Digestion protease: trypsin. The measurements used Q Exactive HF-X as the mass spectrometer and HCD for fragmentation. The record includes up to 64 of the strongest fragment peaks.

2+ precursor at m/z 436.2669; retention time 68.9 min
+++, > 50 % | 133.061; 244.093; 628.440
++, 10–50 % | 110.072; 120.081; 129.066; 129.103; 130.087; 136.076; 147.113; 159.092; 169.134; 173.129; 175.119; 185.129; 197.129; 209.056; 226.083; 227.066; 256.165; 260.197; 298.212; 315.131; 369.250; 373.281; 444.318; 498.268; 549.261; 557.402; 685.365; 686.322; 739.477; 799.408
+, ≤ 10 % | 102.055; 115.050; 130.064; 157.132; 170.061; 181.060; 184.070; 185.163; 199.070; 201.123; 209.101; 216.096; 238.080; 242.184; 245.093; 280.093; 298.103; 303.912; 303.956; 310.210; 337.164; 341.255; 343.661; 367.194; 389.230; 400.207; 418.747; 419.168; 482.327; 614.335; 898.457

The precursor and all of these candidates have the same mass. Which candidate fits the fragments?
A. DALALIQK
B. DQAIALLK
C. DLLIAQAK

Answer B: DQAIALLK. Totals of matched b and y ions: 1 for A, 8 for B and 1 for C.

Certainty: 99%
Assignments:
mz,ion
147.113,y1
260.197,y2
373.281,y3
444.318,y4
557.402,y5
628.440,y6
244.093,b2
315.131,b3
129.103,y1-18
130.087,y1-17
739.477,y7-17
226.083,b2-18
227.066,b2-17
298.103,b3-17
216.096,a2
157.132,internal AI-28
185.129,internal AI
256.165,internal AIA
298.212,internal IAL
369.250,internal AIAL